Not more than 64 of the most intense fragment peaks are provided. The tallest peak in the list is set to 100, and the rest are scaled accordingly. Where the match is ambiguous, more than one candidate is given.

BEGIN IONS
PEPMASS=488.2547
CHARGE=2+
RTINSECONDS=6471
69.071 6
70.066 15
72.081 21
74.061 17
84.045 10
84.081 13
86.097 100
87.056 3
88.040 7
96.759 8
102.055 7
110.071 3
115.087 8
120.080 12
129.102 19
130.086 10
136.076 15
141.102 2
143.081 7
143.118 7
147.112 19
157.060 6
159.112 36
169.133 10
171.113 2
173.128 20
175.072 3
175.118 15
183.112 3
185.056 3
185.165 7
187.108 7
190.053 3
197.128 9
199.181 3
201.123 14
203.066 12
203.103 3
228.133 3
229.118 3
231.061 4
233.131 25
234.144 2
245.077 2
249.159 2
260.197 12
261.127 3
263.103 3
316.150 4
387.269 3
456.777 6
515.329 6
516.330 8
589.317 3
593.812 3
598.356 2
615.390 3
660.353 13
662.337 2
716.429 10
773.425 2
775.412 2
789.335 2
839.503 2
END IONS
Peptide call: SDIAVDDIK
Confidence in the match: very high
Formula: C41H70N10O17 | Mass error: +2.9 ppm | Bonds covered: 5 of 8 | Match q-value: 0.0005 | Neutral mass: 974.495 Da | Stretches of unproven order: S1-D2, V5-D7
Interpreted peaks: 72.081 (immonium V) | 84.081 (immonium K-NH3) | 86.097 (immonium L/I) | 88.040 (immonium D) | 129.102 (y1-H2O) | 130.086 (y1-NH3) | 147.112 (y1) | 175.072 (a2) | 185.056 (b2-H2O) | 203.066 (b2) | 260.197 (y2) | 316.150 (b3) | 589.317 (y5) | 660.353 (y6)

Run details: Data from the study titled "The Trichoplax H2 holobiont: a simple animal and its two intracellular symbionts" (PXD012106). In terms of species, the sample is from Trichoplax sp. H2. Sample details: material: whole animals. Protein digestion was performed with trypsin. Recorded with HCD fragmentation (instrument: Q Exactive).